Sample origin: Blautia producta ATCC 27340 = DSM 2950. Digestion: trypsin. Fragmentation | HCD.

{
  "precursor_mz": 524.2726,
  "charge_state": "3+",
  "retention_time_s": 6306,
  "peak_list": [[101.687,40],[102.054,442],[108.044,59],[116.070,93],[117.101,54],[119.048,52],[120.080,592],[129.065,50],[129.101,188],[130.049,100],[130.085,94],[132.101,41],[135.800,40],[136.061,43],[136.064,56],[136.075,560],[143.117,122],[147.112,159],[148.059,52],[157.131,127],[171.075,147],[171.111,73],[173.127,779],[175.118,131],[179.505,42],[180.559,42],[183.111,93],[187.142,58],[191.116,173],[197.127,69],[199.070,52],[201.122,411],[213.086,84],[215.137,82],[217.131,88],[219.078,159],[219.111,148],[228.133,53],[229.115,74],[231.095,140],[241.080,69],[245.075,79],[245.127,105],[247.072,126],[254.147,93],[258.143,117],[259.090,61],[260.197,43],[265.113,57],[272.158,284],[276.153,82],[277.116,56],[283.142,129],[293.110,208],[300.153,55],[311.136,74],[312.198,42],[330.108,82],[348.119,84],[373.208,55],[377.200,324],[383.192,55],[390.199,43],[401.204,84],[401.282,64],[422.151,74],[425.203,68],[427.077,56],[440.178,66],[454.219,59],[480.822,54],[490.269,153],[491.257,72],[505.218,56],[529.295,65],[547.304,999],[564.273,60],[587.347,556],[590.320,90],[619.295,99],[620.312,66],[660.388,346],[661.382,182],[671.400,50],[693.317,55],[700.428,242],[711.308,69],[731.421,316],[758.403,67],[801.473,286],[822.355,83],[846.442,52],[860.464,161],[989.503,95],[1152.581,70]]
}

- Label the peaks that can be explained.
  y_1 +K = 147.11 | y_2 +E = 276.15 | y_3 +T = 377.20 | y_5 +GL = 547.30 | y_6 +L = 660.39 | y_7 +A = 731.42 | y_8 +E = 860.46 | y_9 +E = 989.50 | b_2 +SL = 201.12 | b_3 +A = 272.16 | y_1-H2O = 129.10 | y_1-NH3 = 130.09 | y_2-H2O = 258.14 | y_5-H2O = 529.30 | b_2-H2O = 183.11 | b_3-H2O = 254.15 | b_5-H2O = 564.27 | b_6-H2O = 693.32 | b_7-H2O = 822.36 | a_2 = 173.13 | int LG-CO = 143.12 | int LG = 171.11 | int LT-CO = 187.14 | int AF-CO = 191.12 | int LT-H2O = 197.13 | int TE-H2O = 213.09 | int LT = 215.14 | int AF = 219.11 | int TE = 231.10 | int EE-H2O = 241.08 | int EE = 259.09 | int FY-CO = 283.14 | int YE = 293.11 | int FY = 311.14 | int YEE = 422.15 | int FYE = 440.18 | E immonium = 102.05 | F immonium = 120.08 | Y immonium = 136.08

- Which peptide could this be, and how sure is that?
  - SLAFYEEALGLTEK	0.99

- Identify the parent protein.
  Aldoketomutase (GXM18_22430, A0ABX6JD25), residues 18 to 31.